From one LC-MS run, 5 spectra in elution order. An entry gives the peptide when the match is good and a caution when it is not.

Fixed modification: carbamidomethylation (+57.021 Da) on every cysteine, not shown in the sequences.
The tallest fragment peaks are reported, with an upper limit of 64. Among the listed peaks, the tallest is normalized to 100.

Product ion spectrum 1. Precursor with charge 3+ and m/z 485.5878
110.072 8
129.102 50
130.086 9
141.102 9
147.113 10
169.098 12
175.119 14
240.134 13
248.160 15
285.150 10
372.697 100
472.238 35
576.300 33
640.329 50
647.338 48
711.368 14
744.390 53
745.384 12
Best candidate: (+42.01)-KTEAPAAPAAQETK [medium]
Annotation: 147.113 -> y1; 248.160 -> y2; 576.300 -> y5; 647.338 -> y6; 744.390 -> y7; 372.697 -> y7(2+); 472.238 -> b4; 285.150 -> b5(2+); 640.329 -> b6; 711.368 -> b7; 129.102 -> y1-H2O; 130.086 -> y1-NH3; 141.102 -> int(AP-CO); 169.098 -> int(AP); 240.134 -> int(APA)

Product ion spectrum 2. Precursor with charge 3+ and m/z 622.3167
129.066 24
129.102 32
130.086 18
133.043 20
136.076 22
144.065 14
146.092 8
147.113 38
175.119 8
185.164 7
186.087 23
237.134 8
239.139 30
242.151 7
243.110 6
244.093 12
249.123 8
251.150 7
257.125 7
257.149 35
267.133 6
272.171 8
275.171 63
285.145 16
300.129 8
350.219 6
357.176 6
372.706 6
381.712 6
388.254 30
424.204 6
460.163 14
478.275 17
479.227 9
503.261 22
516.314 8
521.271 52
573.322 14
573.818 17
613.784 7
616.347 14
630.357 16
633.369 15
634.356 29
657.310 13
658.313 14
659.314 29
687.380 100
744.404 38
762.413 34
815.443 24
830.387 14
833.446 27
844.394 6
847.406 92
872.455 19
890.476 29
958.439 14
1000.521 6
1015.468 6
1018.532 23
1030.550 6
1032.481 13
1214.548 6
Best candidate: (+42.01)-EIVHIQAGQCGNQIGAK [low] / (+42.01)-EIVHLQAGQCGNQIGAK [low]
These differ only by I and L, which have the same mass.
Annotation for the leading candidate: 147.113 -> y1; 275.171 -> y3; 388.254 -> y4; 516.314 -> y5; 630.357 -> y6; 687.380 -> y7; 847.406 -> y8; 424.204 -> y8(2+); 1032.481 -> y10; 285.145 -> b2; 521.271 -> b4; 634.356 -> b5; 762.413 -> b6; 381.712 -> b6(2+); 833.446 -> b7; 890.476 -> b8; 1018.532 -> b9; 129.102 -> y1-H2O; 130.086 -> y1-NH3; 830.387 -> y8-NH3; 958.439 -> y9-NH3; 1015.468 -> y10-NH3; 1214.548 -> y12-NH3; 267.133 -> b2-H2O; 503.261 -> b4-H2O; 616.347 -> b5-H2O; 744.404 -> b6-H2O; 372.706 -> b6-H2O(2+); 815.443 -> b7-H2O; 872.455 -> b8-H2O; 1000.521 -> b9-H2O; 144.065 -> a1; 257.149 -> a2; 129.066 -> int(AG); 186.087 -> int(GQ); 237.134 -> int(VH); 242.151 -> int(IQ); 243.110 -> int(NQ); 251.150 -> int(HI); 257.125 -> int(QAG); 300.129 -> int(GNQ); 350.219 -> int(IVH); 460.163 -> int(QCGN); 478.275 -> int(VHIQ); 133.043 -> imm C(cam)

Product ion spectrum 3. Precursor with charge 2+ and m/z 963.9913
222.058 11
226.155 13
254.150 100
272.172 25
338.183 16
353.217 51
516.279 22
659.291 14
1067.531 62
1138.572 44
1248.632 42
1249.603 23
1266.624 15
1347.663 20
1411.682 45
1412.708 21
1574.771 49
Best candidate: (+26.02)-INVYYNEATGNKYVPR [low]
Annotation: 272.172 -> y2; 1248.632 -> y11; 1411.682 -> y12; 1574.771 -> y13; 254.150 -> b2; 353.217 -> b3; 516.279 -> b4; 226.155 -> a2

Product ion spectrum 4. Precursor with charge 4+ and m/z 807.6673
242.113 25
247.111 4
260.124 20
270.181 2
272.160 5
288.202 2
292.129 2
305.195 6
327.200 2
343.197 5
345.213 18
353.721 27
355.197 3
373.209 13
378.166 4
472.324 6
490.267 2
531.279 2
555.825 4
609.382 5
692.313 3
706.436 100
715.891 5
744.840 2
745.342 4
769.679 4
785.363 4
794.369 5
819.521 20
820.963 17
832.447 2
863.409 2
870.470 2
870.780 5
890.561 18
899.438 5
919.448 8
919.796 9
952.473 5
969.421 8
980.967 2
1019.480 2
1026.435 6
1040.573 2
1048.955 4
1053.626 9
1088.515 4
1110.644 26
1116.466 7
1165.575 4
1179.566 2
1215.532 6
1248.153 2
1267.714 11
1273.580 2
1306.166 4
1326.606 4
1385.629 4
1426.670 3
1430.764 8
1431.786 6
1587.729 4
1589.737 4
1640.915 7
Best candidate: TTGIVM(+31.99)DSGDGVTHIVPIYEGYALPHAILR [very low]
Annotation: 288.202 -> y2; 472.324 -> y4; 609.382 -> y5; 305.195 -> y5(2+); 706.436 -> y6; 353.721 -> y6(2+); 819.521 -> y7; 890.561 -> y8; 1053.626 -> y9; 1110.644 -> y10; 555.825 -> y10(2+); 260.124 -> b3; 373.209 -> b4; 919.448 -> b26(3+); 242.113 -> b3-H2O; 355.197 -> b4-H2O; 345.213 -> a4; 270.181 -> int(GIV); 272.160 -> int(TGI); 292.129 -> int(GYA)

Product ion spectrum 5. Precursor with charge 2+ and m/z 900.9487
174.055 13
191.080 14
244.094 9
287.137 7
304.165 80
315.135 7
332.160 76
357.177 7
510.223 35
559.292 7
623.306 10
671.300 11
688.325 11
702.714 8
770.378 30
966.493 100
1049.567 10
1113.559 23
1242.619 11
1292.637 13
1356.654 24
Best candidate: W(+31.99)LLNEFPVFITM(+15.99)DK [fairly high]
Annotation: 510.223 -> y4; 623.306 -> y5; 770.378 -> y6; 966.493 -> y8; 1113.559 -> y9; 1242.619 -> y10; 1356.654 -> y11; 332.160 -> b2; 559.292 -> b4; 688.325 -> b5; 1049.567 -> y9-CH4SO; 671.300 -> b5-NH3; 191.080 -> a1; 304.165 -> a2; 244.094 -> int(NE); 357.177 -> int(LNE)

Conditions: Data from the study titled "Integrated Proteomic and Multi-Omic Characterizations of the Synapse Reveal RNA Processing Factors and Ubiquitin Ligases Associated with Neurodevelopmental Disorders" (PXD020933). Species in the dataset: Homo sapiens and Mus musculus. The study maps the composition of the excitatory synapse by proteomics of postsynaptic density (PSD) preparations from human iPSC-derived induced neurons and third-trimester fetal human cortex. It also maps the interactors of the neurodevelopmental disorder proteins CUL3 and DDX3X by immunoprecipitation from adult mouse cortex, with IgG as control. Conditions of this sample: material: fetal cortex; time: third trimester; extract: postsynaptic density fraction. Enzymatic digestion was performed using trypsin. Fragment spectra were generated by HCD and measured on Q Exactive.